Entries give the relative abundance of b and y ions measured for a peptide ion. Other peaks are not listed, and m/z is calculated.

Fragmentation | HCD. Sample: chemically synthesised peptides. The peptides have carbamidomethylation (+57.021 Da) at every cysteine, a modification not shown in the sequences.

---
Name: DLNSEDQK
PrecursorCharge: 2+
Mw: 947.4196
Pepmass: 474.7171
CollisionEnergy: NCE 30
peak_mz: [147.113,229.118,275.171,343.161,390.198,519.241,606.273,720.316]
RelativeIntensity: [39,36,25,4,18,11,43,100]
ion: ["y1","b2","y2","b3","y3","y4","y5","y6"]

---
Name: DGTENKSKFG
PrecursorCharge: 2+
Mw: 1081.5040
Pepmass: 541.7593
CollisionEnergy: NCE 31
peak_mz: [173.056,223.108,274.103,351.203,430.709,438.235,455.735,484.246,504.243,566.330,645.284,680.373,732.316,809.415,860.411,910.463]
RelativeIntensity: [15,100,20,20,12,21,34,18,30,19,12,35,29,23,35,25]
ion: ["b2","y2","b3","y3","b8^2+","y4","y8^2+","y9^2+","b9^2+","y5","b6","y6","b7","y7","b8","y8"]

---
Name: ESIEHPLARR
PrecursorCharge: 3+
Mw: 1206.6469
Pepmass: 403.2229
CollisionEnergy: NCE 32
peak_mz: [175.119,201.632,217.082,258.174,306.701,375.230,402.257,439.224,439.751,496.293,515.341,539.809,612.394,749.453]
RelativeIntensity: [42,2,3,4,100,63,7,2,56,26,9,21,47,1]
ion: ["y1","y3^2+","b2","y4^2+","y5^2+","y6^2+","y3","b8^2+","y7^2+","y8^2+","y4","y9^2+","y5","y6"]

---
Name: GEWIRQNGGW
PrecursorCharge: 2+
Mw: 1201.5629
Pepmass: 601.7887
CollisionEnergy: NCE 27
peak_mz: [187.071,205.097,262.119,319.140,373.151,433.183,471.233,486.235,499.744,508.757,561.242,642.336,717.343,770.394,830.427,884.437,941.459,998.480,1016.506]
RelativeIntensity: [27,91,47,16,54,6,2,10,13,60,8,25,100,18,66,37,46,94,55]
ion: ["b2","y1","y2","y3","b3","y4","b8^2+","b4","b9^2+","y8^2+","y5","b5","y6","b6","y7","b7","b8","b9","y8"]

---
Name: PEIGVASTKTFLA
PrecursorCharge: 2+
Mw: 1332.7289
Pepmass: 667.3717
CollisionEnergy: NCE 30
peak_mz: [203.139,227.103,340.187,350.207,397.208,492.772,496.277,566.306,567.314,579.350,622.848,654.346,680.398,755.393,767.430,838.467,883.488,937.535,984.536,994.557,1107.641,1131.604,1236.683]
RelativeIntensity: [9,100,27,2,18,3,17,5,9,6,2,3,5,2,13,24,4,4,4,20,15,5,3]
ion: ["y2","b2","b3","y3","b4","b10^2+","b5","b11^2+","b6","y5","b12^2+","b7","y6","b8","y7","y8","b9","y9","b10","y10","y11","b11","y12"]

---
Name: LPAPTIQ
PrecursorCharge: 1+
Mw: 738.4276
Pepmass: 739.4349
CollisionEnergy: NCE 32
peak_mz: [147.076,211.144,260.160,282.181,379.234,458.261,480.282,529.298,593.366,626.351]
RelativeIntensity: [13,15,30,13,3,100,21,9,15,15]
ion: ["y1","b2","y2","b3","b4","y4","b5","y5","b6","y6"]

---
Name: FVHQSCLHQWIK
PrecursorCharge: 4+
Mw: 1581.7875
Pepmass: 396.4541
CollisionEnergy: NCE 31
peak_mz: [147.113,192.605,247.144,256.634,260.197,356.200,384.203,412.742,446.224,446.276,479.247,492.758,505.237,512.262,536.274,569.267,574.335,599.294,600.303,662.306,668.833,711.394,759.324,824.478,872.408,984.508,1009.467,1071.540]
RelativeIntensity: [71,9,4,1,21,21,23,8,100,9,25,6,6,5,19,11,23,5,15,2,9,25,4,7,5,4,2,4]
ion: ["y1","b3^2+","b2","b4^2+","y2","y5^2+","b3","y6^2+","y10^3+","y3","y11^3+","y7^2+","b8^2+","b4","y8^2+","b9^2+","y4","b5","y9^2+","b10^2+","y10^2+","y5","b6","y6","b7","y7","b8","y8"]

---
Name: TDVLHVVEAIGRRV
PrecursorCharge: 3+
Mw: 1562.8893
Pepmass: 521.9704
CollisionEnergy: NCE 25
peak_mz: [217.082,316.150,336.219,450.275,499.809,568.338,624.880,674.415,731.928]
RelativeIntensity: [30,40,10,50,30,100,80,50,10]
ion: ["b2","b3","y6^2+","y8^2+","y9^2+","y10^2+","y11^2+","y12^2+","y13^2+"]

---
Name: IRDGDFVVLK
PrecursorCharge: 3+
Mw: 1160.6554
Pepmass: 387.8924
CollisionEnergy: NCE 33
peak_mz: [147.113,260.197,270.192,279.138,359.265,385.219,442.241,458.334,557.268,605.402,704.336,803.405]
RelativeIntensity: [33,36,3,2,24,3,5,11,100,2,24,3]
ion: ["y1","y2","b2","b5^2+","y3","b3","b4","y4","b5","y5","b6","b7"]

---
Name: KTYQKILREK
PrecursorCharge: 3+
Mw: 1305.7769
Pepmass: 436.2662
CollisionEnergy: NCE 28
peak_mz: [147.113,230.150,276.155,329.716,381.729,393.213,393.763,432.257,457.793,516.322,521.272,539.324,545.341,580.843,589.848,649.367,658.425,786.520,914.578]
RelativeIntensity: [4,2,1,10,3,2,3,8,6,1,3,25,52,14,100,11,32,15,7]
ion: ["y1","b2","y2","y5^2+","b6^2+","b3","y6^2+","y3","y7^2+","b8^2+","b4","y8^2+","y4","b9^2+","y9^2+","b5","y5","y6","y7"]

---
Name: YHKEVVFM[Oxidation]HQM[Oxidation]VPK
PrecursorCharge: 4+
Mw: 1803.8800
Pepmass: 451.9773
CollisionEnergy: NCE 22
peak_mz: [147.113,244.166,279.637,301.130,329.171,350.502,350.841,378.197,378.706,383.525,396.527,429.224,439.213,488.225,490.269,502.260,521.248,525.249,525.758,547.946,558.267,574.783,594.287,618.328,624.317,657.336,688.839,731.834,755.387,781.368]
RelativeIntensity: [5,21,5,17,28,14,3,4,40,10,19,14,20,18,10,17,13,100,57,90,11,60,12,11,9,18,4,10,9,15]
ion: ["y1","y2","b4^2+","b2","b5^2+","y8^3+","b8^3+","y6^2+","b6^2+","y9^3+","b9^3+","b3","b10^3+","b11^3+","y4","y12^3+","b12^3+","y8^2+","b8^2+","y13^3+","b4","y9^2+","b9^2+","y5","y10^2+","b5","y11^2+","b11^2+","y6","b12^2+"]

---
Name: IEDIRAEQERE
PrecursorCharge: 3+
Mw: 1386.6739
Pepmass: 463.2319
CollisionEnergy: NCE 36
peak_mz: [148.060,243.134,304.162,433.204,459.225,515.767,561.263,573.281,637.802,690.305,761.342]
RelativeIntensity: [5,5,13,3,4,100,12,40,25,7,20]
ion: ["y1","b2","y2","y3","y7^2+","y8^2+","y4","y9^2+","y10^2+","y5","y6"]

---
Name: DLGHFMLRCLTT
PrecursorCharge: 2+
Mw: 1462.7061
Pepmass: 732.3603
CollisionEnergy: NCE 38
peak_mz: [120.066,221.113,229.118,286.140,423.199,485.750,521.265,565.765,570.267,589.794,618.305,650.329,701.308,763.413,814.392,894.454,1041.522,1178.581,1235.602]
RelativeIntensity: [18,10,26,5,43,10,4,20,17,16,4,17,8,23,4,67,100,5,13]
ion: ["y1","y2","b2","b3","b4","b8^2+","y8^2+","b9^2+","b5","y9^2+","y10^2+","y5","b6","y6","b7","y7","y8","y9","y10"]

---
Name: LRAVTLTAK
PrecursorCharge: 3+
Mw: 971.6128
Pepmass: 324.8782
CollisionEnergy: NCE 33
peak_mz: [147.113,160.102,216.644,218.150,270.192,271.176,319.198,341.230,432.282,440.298,533.329,541.346,654.430]
RelativeIntensity: [100,1,1,79,57,3,78,64,22,62,10,37,2]
ion: ["y1","y3^2+","y4^2+","y2","b2","b5^2+","y3","b3","y4","b4","y5","b5","b6"]